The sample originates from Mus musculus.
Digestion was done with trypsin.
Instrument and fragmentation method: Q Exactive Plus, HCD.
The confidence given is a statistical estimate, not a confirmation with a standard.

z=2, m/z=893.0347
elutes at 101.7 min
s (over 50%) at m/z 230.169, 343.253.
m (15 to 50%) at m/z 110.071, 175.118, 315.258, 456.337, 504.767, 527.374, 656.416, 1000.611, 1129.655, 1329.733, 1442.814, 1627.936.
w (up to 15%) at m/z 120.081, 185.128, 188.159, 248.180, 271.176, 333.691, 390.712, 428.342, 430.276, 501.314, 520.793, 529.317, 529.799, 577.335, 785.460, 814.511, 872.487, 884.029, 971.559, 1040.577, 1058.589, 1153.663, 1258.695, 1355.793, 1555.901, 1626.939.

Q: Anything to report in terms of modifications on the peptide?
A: Yes, namely a TMT 6/10/11-plex tag on the N-terminus.

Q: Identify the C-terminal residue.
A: Arginine, written R.

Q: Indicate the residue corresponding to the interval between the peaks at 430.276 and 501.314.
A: The difference is 71.038, which corresponds to alanine (A), residue mass 71.037.

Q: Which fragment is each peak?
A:
y1 175.118
int(IA) 185.128
tag ion 230.169
y2-NH3 271.176
a1 315.258
b1 343.253
a2 428.342
y4 430.276
b2 456.337
y5 501.314
b3 527.374
b4 656.416
b5 785.460
y8 814.511
b6 872.487
precursor-H2O++ 884.029
b7 971.559
y10 1000.611
b8-H2O 1040.577
b8 1058.589
y11 1129.655
b9-H2O 1153.663
y12 1258.695
y13 1329.733
b11 1355.793
y14 1442.814

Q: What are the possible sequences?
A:
- (tmt)-LIAEESVSLLAAALR: secure

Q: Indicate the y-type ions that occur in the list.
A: y1, y4, y5, y8, y10, y11, y12, y13 and y14.

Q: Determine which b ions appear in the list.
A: b1, b2, b3, b4, b5, b6, b7, b8 and b11.

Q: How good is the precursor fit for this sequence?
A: The theoretical value, m/z 893.0378, yields a relative error of -3.5 ppm.

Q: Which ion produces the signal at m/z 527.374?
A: Peak m/z 527.374 -> b3: the first 3 residues (LIA), charge 1+.